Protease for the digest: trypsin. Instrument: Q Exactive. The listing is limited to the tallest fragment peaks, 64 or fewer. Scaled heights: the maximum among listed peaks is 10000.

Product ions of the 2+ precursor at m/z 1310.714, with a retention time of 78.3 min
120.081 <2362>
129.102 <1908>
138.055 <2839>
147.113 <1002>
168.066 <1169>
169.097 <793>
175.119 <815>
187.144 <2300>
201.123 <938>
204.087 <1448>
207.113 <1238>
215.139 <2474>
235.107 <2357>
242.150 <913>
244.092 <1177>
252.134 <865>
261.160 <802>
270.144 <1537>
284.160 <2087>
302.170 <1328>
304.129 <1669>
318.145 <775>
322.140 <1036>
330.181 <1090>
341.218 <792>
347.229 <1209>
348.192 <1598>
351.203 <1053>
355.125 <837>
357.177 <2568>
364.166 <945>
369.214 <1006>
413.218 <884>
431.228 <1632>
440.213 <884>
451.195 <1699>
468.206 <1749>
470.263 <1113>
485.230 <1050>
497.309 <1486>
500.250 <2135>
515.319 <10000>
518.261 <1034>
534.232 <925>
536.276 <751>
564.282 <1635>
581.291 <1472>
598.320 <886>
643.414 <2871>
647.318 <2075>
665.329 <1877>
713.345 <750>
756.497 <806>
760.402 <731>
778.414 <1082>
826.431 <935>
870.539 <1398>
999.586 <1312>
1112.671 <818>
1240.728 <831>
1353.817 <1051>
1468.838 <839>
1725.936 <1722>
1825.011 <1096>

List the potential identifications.
TLSFSFLVEQDIQIENLKPATVK
Probability: 99%

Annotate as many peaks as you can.
120.08 imm(F); 129.10 y1-H2O; 147.11 y1; 169.10 internal PA; 187.14 a2; 201.12 internal LS; 207.11 internal SF-CO; 215.14 b2; 235.11 internal SF; 242.15 internal IQ; 244.09 internal QD; 252.13 internal PAT-H2O; 261.16 internal FL; 270.14 internal PAT; 284.16 b3-H2O; 302.17 b3; 304.13 internal SFS-H2O; 322.14 internal SFS; 330.18 internal LSF-H2O; 347.23 y3; 348.19 internal LSF; 357.18 internal VEQ; 369.21 internal PATV; 431.23 b4-H2O; 470.26 internal LVEQ; 497.31 y5-H2O; 515.32 y5; 518.26 b5-H2O; 536.28 b5; 643.41 y6; 665.33 b6-H2O; 756.50 y7; 778.41 b7-H2O; 870.54 y8; 999.59 y9; 1112.67 y10; 1240.73 y11; 1353.82 y12; 1468.84 y13; 1725.94 y15; 1825.01 y16